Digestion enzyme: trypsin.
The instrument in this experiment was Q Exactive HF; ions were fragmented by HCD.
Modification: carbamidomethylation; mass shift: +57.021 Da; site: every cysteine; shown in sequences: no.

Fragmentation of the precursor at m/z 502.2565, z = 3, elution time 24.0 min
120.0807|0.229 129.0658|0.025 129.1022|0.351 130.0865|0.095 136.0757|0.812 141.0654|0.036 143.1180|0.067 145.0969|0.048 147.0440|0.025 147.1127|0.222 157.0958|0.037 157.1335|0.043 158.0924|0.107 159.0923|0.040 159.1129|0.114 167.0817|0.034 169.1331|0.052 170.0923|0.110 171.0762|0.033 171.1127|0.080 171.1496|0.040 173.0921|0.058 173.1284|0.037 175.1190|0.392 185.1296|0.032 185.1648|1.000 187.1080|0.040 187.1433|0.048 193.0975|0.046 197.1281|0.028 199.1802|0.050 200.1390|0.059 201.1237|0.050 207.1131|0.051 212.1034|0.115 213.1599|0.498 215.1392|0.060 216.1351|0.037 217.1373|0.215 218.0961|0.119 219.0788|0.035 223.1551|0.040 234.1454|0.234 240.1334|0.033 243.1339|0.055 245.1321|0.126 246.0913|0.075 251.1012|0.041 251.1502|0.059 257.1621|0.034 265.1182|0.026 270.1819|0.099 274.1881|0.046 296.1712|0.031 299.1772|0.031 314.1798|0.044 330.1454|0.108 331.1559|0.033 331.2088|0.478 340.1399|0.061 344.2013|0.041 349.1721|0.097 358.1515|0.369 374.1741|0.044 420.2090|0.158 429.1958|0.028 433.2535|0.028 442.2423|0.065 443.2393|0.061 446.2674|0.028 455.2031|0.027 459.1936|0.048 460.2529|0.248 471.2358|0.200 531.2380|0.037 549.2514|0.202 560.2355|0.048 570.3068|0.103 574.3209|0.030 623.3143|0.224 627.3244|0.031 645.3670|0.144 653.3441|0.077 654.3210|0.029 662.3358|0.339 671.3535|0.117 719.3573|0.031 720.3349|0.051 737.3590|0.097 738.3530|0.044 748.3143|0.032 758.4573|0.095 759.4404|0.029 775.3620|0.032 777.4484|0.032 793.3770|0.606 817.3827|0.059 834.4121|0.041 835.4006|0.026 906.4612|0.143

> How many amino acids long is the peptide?
The peptide is 13 residues long.

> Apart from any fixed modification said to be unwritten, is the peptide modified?
No, nothing to report.

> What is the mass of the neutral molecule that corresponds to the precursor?
Take the m/z, subtract 1.00728, multiply what remains by 3, and you get 1503.748 Da.

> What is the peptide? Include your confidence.
GYHIVTPNYEGVR, probability 99%

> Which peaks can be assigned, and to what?
immonium Y 136.0757
y3 331.2088
y1 175.1190
b3 358.1515
y4 460.2529
y5 623.3143
b4 471.2358
b6 671.3535
y1-NH3 158.0924
b5 570.3068
y6 737.3590
b6-H2O 653.3441
y4-H2O 442.2423
b3-H2O 340.1399
a4 443.2393
y7-NH3 817.3827
y6-NH3 720.3349
y2 274.1881
a2 193.0975
y3-NH3 314.1798
y7 834.4121
y2-NH3 257.1621